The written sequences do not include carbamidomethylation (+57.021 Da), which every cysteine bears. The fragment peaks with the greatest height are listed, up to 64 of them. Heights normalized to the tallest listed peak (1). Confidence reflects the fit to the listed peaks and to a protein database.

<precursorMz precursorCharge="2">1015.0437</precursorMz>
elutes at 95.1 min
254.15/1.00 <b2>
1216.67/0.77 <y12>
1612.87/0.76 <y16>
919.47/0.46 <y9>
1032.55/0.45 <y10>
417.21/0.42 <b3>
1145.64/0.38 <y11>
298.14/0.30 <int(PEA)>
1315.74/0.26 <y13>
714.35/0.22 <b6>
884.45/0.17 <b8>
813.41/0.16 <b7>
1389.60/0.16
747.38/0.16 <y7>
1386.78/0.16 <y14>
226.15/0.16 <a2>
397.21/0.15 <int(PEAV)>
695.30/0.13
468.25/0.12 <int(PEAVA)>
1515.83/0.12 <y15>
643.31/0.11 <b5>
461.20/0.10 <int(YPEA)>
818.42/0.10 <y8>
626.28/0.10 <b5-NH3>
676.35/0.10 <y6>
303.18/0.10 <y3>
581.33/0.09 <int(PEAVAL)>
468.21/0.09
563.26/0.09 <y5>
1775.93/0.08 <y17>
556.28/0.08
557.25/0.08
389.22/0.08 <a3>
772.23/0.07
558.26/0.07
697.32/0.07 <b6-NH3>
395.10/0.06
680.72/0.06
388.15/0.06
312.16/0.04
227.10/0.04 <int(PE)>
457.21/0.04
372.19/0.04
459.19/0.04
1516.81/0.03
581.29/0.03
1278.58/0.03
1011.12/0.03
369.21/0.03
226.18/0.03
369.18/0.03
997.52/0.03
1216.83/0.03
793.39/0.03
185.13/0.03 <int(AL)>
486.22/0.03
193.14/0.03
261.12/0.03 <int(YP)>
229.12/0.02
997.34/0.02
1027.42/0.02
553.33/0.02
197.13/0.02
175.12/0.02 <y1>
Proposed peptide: [Delta:H(2)C(2)]-LNYPEAVALITAAIMEGAR (fairly confident, 85%)
Monoisotopic mass: 2028.0714 Da; Mass error: +0.7 ppm; Share of listed intensity explained: 83%; Bonds covered: 15 of 18; Protein: Urease subunit gamma (ureA, O30334); Protein positions: 30-48

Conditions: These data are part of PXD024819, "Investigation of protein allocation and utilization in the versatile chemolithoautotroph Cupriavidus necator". Sampled organism(s): Cupriavidus necator H16. The sample: strain: H16 (DSM 428); genome: GCA_000009285.2; material: whole cells; setting: chemostat steady state; medium: minimal medium, ammonium limitation (fructose carbon source); dilution rate: 0.25 per hour. Digestion of the proteins employed trypsin. Data were collected with HCD fragmentation on Q Exactive HF.